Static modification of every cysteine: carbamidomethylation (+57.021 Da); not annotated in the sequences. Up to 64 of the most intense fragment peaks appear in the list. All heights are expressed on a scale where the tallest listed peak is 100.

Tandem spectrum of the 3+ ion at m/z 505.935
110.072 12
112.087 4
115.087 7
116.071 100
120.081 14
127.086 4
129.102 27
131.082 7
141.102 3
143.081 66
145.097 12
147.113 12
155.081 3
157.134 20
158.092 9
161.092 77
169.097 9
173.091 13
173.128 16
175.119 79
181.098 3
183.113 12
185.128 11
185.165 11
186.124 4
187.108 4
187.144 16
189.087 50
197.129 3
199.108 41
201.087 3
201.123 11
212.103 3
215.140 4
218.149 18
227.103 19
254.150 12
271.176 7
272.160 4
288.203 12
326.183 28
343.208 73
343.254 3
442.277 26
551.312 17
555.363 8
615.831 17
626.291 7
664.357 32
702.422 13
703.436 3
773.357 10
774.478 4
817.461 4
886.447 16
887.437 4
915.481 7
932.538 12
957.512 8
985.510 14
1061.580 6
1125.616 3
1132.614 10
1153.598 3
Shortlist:
  STPEGARDFLVPAR [99%]
Formula: C66H106N20O21
Monoisotopic mass: 1514.7841 Da
Cleavages seen: 9 of 13
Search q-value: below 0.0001
Source protein: Aspartate--tRNA ligase (aspS, A0ACD4B8C9)
Residues: 170-183
Precursor neutral mass: 1514.783 Da
Peaks accounted for:
- 175.119: y1
- 161.092: a2
- 343.208: y3
- 189.087: b2
- 199.108: int(TP)
- 664.357: y12++
- 326.183: y3-NH3
- 442.277: y4
- 227.103: int(PE)
- 551.312: y10++
- 615.831: y11++
- 120.081: imm(F)
- 702.422: y6
- 169.097: int(PA)
- 158.092: y1-NH3
- 555.363: y5
- 626.291: int(PEGARD)
- 112.087: imm(R-NH3)
- 817.461: y7
- 181.098: int(TP-H2O)
- 197.129: int(VP)
- 141.102: int(PA-CO)
Another precursor seems to contribute: LSAIAESATLKVDAK [z=3] - y1 147.113, b2 201.123, y2 218.149, b3 272.160, y9 932.538, y10 1061.580, y11 1132.614

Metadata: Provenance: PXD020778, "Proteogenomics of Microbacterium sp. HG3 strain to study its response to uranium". Sample origin: Microbacterium sp. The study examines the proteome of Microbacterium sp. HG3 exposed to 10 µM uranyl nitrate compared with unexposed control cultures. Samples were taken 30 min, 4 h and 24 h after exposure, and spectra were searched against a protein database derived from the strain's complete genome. Conditions of this sample: strain: HG3. The protein sample was treated with trypsin for digestion. Instrument for these spectra: Q Exactive HF.